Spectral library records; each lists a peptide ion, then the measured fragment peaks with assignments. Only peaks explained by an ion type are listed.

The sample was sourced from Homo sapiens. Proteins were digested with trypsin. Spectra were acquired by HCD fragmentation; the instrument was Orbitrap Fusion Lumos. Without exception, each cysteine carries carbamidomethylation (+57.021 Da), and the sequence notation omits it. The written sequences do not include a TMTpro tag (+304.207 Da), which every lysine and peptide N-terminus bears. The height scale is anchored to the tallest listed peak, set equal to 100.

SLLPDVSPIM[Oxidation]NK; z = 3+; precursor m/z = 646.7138
183.149	32	internal LP-CO
185.092	6	internal SP
211.144	9	internal LP
213.086	18	internal PD
305.214	19	whole tag
324.703	6	y3-CH4SO²⁺
356.703	8	y3²⁺
358.179	9	internal PIM[Oxidation]
392.246	15	b1
429.771	11	y5-CH4SO²⁺
451.320	60	y1
461.771	29	y5²⁺
477.334	5	a2
487.319	6	b2-H2O
505.330	38	b2
565.363	35	y2
590.419	11	a3
618.414	100	b3
648.399	32	y3-CH4SO
712.398	29	y3
761.483	7	y4-CH4SO
830.493	39	b5
858.536	17	y5-CH4SO
922.534	13	y5
929.560	17	b6
998.582	15	b7-H2O
1009.563	5	y6
1016.593	24	b7
P(correct): 99%

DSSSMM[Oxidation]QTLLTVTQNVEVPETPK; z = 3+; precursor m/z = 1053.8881
230.113	7	internal QT
305.214	4	whole tag
328.150	6	internal PET
420.241	4	b1
438.263	4	y5²⁺
443.224	7	internal VTQN
451.320	23	y1
548.372	57	y2
649.420	17	y3
681.338	5	b4
778.463	4	y4
812.378	13	b5
857.507	6	y5-H2O
875.515	100	y5
959.411	11	b6
974.583	13	y6
1085.611	4	y7-H2O
1087.471	7	b7
1103.626	9	y7
1170.510	6	b8-H2O
1188.519	14	b8
1237.602	4	b9-CH4SO
1301.604	16	b9
1414.685	14	b10
1497.723	6	b11-H2O
1596.787	5	b12-H2O
P(correct): 98%

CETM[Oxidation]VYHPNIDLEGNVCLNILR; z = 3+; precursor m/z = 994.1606
110.071	84	immonium H
136.076	33	immonium Y
175.119	23	y1
325.187	13	internal PNI
440.214	27	internal PNID
465.245	14	b1
594.288	15	b2
621.284	13	b7²⁺
621.785	16	b7²⁺ iso1
695.335	32	b3
778.372	27	b4-CH4SO
788.444	16	y6
840.888	11	b11²⁺
842.372	36	b4
877.441	45	b5-CH4SO
887.513	10	y7
930.482	18	y16-NH3²⁺
941.439	49	b5
1040.504	62	b6-CH4SO
1058.576	51	y9
1076.505	9	a6
1104.503	40	b6
1177.561	19	b7-CH4SO
1187.618	38	y10
1241.560	10	b7
1242.564	10	b7 iso1
1300.703	43	y11
1301.707	57	y11 iso1
1415.731	33	y12
1416.733	50	y12 iso1
1528.813	12	y13
1529.816	18	y13 iso1
1642.855	9	y14
1643.858	16	y14 iso1
1722.888	9	y15-NH3
1739.909	53	y15
1740.911	100	y15 iso1
P(correct): 99%